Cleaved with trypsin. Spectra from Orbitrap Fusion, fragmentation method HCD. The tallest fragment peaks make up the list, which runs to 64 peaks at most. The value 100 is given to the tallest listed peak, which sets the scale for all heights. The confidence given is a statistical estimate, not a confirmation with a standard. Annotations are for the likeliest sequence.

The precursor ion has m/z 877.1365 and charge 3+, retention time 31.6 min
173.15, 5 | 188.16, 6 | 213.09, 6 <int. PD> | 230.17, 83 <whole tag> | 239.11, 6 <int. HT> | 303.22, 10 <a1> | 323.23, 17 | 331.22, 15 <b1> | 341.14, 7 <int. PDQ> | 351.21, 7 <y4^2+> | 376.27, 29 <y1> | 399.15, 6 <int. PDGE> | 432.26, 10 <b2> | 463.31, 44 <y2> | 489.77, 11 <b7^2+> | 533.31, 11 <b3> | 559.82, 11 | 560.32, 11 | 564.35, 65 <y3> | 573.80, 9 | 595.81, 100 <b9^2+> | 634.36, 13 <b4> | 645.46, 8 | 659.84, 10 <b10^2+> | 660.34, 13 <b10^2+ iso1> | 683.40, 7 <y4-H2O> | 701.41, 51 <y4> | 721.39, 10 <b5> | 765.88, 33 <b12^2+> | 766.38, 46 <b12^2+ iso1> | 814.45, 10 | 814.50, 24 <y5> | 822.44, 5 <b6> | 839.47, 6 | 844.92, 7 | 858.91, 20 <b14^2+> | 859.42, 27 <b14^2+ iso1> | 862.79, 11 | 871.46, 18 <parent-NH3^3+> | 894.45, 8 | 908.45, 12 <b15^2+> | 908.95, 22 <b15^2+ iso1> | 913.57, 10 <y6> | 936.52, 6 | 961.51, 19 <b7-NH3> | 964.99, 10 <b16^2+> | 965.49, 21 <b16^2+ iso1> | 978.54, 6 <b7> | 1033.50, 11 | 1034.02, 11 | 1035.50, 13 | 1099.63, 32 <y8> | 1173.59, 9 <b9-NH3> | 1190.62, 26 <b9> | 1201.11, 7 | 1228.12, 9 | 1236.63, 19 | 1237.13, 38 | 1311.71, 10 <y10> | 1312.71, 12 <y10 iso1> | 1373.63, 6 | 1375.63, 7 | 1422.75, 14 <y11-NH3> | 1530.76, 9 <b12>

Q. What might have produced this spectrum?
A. [+229.1629]-TTTTSTRPDQPDGEVLHTSK[+229.1629] (99%)